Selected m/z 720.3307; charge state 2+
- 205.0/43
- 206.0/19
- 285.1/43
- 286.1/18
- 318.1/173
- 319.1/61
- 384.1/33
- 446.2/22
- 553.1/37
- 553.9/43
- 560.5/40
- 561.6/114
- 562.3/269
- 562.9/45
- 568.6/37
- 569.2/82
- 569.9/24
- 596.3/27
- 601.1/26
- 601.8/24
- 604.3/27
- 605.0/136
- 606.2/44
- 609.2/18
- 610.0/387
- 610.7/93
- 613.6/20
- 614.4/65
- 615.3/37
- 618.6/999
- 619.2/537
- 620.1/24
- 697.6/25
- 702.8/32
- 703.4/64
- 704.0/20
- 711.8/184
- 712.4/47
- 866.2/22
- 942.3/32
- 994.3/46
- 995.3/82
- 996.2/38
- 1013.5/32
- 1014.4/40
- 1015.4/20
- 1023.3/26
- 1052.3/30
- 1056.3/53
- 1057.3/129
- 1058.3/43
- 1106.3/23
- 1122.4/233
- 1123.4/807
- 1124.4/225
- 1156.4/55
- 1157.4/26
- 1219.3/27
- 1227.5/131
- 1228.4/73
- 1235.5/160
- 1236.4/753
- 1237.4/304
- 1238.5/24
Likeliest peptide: NVAVDNHDEGALW
Certainty: good, 95%
Could also be: none
Modified residues: none
Formula: C62H90N18O22
Calculated monoisotopic mass: 1438.6477 Da
Bonds covered: 5 of 12
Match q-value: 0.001
Precursor neutral mass: 1438.647 Da
Termini: one end was not made by the enzyme
Identified fragments:
205.0	y1
285.1	b3
318.1	y2
384.1	b4
446.2	y4
561.6	b11^2
569.2	y10-H2O^2
596.3	b6-NH3
605.0	y11-H2O^2
618.6	b12^2
994.3	b9
1023.3	a10
1056.3	y9
1122.4	b11
1235.5	b12

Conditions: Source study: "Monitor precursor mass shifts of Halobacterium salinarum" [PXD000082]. Species in the dataset: Halobacterium salinarum and Homo sapiens. The study monitors systematic precursor mass shifts in high-resolution LC-MS/MS proteomics data, using tryptic digests of Halobacterium salinarum NRC-1 lysates, including a gas vesicle-depleted lysate, and human lung adenocarcinoma cell line lysates. This run is a gas vesicle-depleted lysate of H. salinarum NRC-1. Experimental condition: strain: NRC-1; material: gas vesicle-depleted cell lysate; medium: complex Halobacterium medium with trace metals (CM+). The proteins had been digested by trypsin. Fragmentation was carried out by CID, with LTQ Orbitrap as the instrument. Fragment masses are of low resolution, good to about 0.5 m/z.